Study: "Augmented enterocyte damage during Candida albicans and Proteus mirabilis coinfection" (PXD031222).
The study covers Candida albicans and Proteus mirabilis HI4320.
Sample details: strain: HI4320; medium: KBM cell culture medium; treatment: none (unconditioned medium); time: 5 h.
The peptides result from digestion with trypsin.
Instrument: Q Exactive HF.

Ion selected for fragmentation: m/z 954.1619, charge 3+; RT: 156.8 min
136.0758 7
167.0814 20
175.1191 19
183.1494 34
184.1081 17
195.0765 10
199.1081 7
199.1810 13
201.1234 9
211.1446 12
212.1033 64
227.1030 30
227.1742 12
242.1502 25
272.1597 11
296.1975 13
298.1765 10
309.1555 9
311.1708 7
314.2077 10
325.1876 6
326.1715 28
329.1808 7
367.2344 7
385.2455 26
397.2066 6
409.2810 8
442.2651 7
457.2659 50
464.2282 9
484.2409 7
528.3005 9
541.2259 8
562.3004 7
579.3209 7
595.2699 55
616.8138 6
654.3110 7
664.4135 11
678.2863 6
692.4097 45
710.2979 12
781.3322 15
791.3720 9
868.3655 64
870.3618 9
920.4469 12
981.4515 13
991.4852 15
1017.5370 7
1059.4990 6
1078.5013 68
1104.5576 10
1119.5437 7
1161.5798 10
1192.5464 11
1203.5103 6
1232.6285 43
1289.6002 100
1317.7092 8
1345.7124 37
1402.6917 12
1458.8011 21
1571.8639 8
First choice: IQSLLHPNEEALILPNPISADMSAMR (prob. 0.99)
Mods: none
Chemical formula: C124H206N34O39S2
Bond coverage: 18 of 25
Source protein: Phenylalanine--tRNA ligase beta subunit (pheT, B4ETL1)
Position in protein: 520-545
Observed mass: 2859.464 Da
Residues the ladder does not order: I1-Q2, L5-H6, P7-E10, S23-M25
Labelled peaks:
* 1289.60 = y12
* 1078.50 = y10
* 868.37 = y8
* 212.10 = internal PN
* 595.27 = y5
* 692.41 = b6
* 1232.63 = b11
* 1345.71 = b12
* 183.15 = internal LP-28
* 242.15 = b2
* 1458.80 = b13
* 175.12 = y1
* 184.11 = internal PN-28
* 781.33 = y7
* 981.45 = y9
* 199.18 = internal LL-28
* 296.20 = internal SLL-18
* 710.30 = y6
* 211.14 = internal LP
* 227.17 = internal LL
* 1402.69 = y13
* 272.16 = internal ISA
* 664.41 = a6
* 1192.55 = y11
* 314.21 = internal SLL
* 1161.58 = b10
* 298.18 = internal PIS
* 464.23 = y4
* 309.16 = internal PNP
* 201.12 = internal SL
* 541.23 = internal PNEEA
* 1317.71 = a12
* 484.24 = internal PISAD
* 329.18 = b3
* 442.27 = b4
* 654.31 = internal PNEEAL
* 311.17 = b3-18
* 616.81 = b11^2+
* 325.19 = internal LPN